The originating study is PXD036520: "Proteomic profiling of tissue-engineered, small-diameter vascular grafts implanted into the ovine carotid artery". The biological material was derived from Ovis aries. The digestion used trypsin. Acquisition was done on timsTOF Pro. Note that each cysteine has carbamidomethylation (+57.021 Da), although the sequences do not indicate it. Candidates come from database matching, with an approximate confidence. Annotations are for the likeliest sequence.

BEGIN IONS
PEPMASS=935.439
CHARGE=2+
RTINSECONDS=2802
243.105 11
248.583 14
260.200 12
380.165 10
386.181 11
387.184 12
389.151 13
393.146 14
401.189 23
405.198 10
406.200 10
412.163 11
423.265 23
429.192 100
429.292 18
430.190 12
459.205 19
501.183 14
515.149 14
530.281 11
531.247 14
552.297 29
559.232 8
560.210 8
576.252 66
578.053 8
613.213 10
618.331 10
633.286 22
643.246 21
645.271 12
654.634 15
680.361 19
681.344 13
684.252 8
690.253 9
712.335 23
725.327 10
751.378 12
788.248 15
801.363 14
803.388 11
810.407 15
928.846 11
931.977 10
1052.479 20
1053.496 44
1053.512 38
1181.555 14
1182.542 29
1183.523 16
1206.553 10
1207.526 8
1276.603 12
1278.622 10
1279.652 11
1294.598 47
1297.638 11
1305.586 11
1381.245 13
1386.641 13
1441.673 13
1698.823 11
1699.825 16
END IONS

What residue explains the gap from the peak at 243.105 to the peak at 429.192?
The interval measures 186.087 and matches tryptophan (W), residue mass 186.079.

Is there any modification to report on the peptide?
Yes, the following: carbamylation on the N-terminus.

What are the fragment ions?
260.200: y2 +IK | 423.265: y3 +Y | 552.297: y4 +E | 680.361: y5 +Q | 1052.479: y8 +NEE | 1181.555: y9 +E | 1294.598: y10 +I | 1441.673: y11 +F | 1698.823: y13 +AW | 243.105: b2 +[Carbamyl]-QA | 429.192: b3 +W | 576.252: b4 +F | 1276.603: y10-18 | 712.335: y11-18(2+) | 412.163: b3-17 | 559.232: b4-17 | 801.363: b6-17 | 401.189: a3 | 1699.825: y13 13C

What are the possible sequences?
[Carbamyl]-QAWFIENEEQEYIK
Probability: 90%

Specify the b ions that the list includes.
b2, b3 and b4.

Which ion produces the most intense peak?
Ion b3 is the peak at m/z 429.192: the first 3 residues (QAW), charge 1+.

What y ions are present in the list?
y2, y3, y4, y5, y8, y9, y10, y11 and y13.

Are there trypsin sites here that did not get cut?
No missed cleavages.